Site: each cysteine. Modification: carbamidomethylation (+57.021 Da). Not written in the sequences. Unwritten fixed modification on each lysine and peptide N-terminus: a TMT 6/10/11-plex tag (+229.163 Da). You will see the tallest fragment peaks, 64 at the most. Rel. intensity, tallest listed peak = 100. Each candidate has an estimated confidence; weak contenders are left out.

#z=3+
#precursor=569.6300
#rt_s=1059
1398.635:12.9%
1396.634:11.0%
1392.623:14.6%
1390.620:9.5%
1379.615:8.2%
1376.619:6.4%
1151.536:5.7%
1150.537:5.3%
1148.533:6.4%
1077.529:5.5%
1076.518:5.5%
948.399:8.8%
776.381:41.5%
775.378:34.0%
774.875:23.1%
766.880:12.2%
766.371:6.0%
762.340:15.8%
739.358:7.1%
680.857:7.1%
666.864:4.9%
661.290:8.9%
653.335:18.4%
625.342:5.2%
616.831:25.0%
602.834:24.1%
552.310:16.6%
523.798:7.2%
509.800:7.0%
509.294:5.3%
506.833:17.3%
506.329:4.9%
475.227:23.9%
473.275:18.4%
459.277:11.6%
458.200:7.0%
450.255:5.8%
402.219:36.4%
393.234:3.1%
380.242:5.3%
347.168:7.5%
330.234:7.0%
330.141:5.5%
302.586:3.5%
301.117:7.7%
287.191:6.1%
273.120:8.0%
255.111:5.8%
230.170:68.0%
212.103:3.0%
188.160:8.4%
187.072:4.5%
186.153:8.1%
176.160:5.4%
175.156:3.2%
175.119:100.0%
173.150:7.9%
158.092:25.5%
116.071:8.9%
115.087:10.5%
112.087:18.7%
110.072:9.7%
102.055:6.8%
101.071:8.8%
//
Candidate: GDKGETGEQGDR, probability 99%
Modifications: only the fixed ones
Calculated monoisotopic mass: 1705.8637 Da
Bonds covered: 9 of 11
Source protein: Collagen alpha-1(I) chain (Col1a1, P11087)
Order taken from the database: G4-E5, G10-D11
Peak assignments:
101.071,immonium Q
102.055,immonium E
112.087,immonium R-NH3
158.092,y(1)-NH3
175.119,y(1)
187.072,internal GE
230.170,intact tag
273.120,y(2)-NH3
287.191,b(1)
301.117,internal QGD
330.141,y(3)-NH3
347.168,y(3)
380.242,b(3)^2
402.219,b(2)
458.200,y(4)-NH3
473.275,b(5)^2
475.227,y(4)
523.798,b(6)^2
552.310,b(7)^2
616.831,b(8)^2
653.335,y(10)^2
661.290,y(6)
680.857,b(9)^2
762.340,y(7)
766.880,b(11)^2
948.399,y(9)

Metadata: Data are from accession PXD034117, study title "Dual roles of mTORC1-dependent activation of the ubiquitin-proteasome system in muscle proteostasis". The sample under study is from Mus musculus. Experimental condition: material: skeletal muscle. The peptides come from proteins digested with trypsin. Mass spectrometer used: Q Exactive HF.